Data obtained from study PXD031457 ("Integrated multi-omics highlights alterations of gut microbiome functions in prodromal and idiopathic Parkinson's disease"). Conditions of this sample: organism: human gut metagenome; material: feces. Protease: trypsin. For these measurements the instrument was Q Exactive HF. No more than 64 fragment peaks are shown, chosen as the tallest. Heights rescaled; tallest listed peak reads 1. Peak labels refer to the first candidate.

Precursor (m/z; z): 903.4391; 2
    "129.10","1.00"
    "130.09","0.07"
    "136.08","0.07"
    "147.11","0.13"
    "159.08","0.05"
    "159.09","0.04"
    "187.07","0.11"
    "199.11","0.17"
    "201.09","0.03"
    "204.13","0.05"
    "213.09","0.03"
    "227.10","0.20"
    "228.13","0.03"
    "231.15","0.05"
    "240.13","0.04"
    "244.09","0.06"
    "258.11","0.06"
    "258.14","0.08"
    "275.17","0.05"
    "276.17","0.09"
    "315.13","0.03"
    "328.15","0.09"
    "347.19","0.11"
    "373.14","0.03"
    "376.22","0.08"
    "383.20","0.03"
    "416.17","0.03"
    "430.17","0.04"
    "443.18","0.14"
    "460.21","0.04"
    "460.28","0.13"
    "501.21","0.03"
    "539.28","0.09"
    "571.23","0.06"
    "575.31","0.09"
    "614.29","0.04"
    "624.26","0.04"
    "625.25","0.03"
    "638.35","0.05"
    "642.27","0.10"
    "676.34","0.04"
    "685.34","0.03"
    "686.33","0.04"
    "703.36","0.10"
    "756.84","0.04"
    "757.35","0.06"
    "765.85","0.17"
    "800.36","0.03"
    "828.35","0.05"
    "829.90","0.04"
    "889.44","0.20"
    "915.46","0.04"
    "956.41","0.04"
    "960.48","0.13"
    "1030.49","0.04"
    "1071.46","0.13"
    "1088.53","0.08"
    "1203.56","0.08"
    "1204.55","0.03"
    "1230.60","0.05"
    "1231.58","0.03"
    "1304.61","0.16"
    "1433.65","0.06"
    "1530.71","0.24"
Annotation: 147.11 -> y1 +K, 347.19 -> y3 +AE, 460.28 -> y4 +L, 575.31 -> y5 +D, 703.36 -> y6 +Q, 889.44 -> y7 +W, 960.48 -> y8 +A, 1088.53 -> y9 +Q, 1203.56 -> y10 +D, 1304.61 -> y11 +T, 1433.65 -> y12 +E, 829.90 -> y14^2 +KP, 276.17 -> b2 +FK, 1231.58 -> b10, 1530.71 -> b13 +DLA, 765.85 -> b13^2, 129.10 -> y1-H2O, 130.09 -> y1-NH3, 258.14 -> y2-H2O, 685.34 -> y6-H2O, 686.33 -> y6-NH3, 757.35 -> b13-NH3^2, 315.13 -> internal DQA, 328.15 -> internal PET, 430.17 -> internal WQD, 443.18 -> internal PETD, 501.21 -> internal DQAW, 571.23 -> internal PETDQ, 642.27 -> internal PETDQA, 159.09 -> imm. W
Sequence: FKPETDQAWQDLAEK
P(correct): 99%
Molecular formula: C81H120N20O27; Calculated mass: 1804.8632 Da; Matched intensity: 65%; Bond coverage: 14 of 14; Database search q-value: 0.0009; Measured neutral mass: 1804.864 Da; Order not shown by the fragments: none